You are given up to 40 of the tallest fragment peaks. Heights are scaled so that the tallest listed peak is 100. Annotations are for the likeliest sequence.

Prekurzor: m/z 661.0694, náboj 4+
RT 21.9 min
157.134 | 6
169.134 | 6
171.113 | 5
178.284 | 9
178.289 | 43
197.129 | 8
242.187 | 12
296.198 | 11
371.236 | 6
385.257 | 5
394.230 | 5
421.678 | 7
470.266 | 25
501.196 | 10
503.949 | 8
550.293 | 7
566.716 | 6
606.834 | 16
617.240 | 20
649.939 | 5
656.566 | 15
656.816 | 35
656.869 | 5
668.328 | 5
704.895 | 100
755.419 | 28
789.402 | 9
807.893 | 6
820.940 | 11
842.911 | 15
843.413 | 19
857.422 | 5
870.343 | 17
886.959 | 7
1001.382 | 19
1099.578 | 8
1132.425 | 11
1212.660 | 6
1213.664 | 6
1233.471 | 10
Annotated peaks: [(385.257, "y3"), (371.236, "y6++"), (1099.578, "y10"), (550.293, "y10++"), (1212.660, "y11"), (606.834, "y11++"), (704.895, "y13++"), (470.266, "y13+++"), (755.419, "y14++"), (503.949, "y14+++"), (820.940, "y15++"), (789.402, "y22+++"), (870.343, "b8"), (1001.382, "b9"), (501.196, "b9++"), (1132.425, "b10"), (566.716, "b10++"), (1233.471, "b11"), (617.240, "b11++"), (656.566, "precursor-H2O++++"), (656.816, "precursor-NH3++++"), (169.134, "int PV-CO"), (171.113, "int GI"), (197.129, "int PV"), (1213.664, "y11 M+1")]
Likeliest peptide: DC(+57.02)GTHEGIMMTPVIEGGDVKEPLR (90%)
PTMs: carbamidomethylation on C2
Molecular formula: C110H181N31O38S3
Calculated monoisotopic mass: 2640.2346 Da
Taxon: Escherichia coli
Precursor neutral mass: 2640.248 Da

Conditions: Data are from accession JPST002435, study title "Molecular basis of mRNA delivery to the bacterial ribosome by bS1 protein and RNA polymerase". Sample organism: Escherichia coli. Recorded for this sample: fraction: peptide SEC fraction 5. The peptides come from proteins digested with trypsin. The measurements used Orbitrap Fusion Lumos as the mass spectrometer and HCD for fragmentation.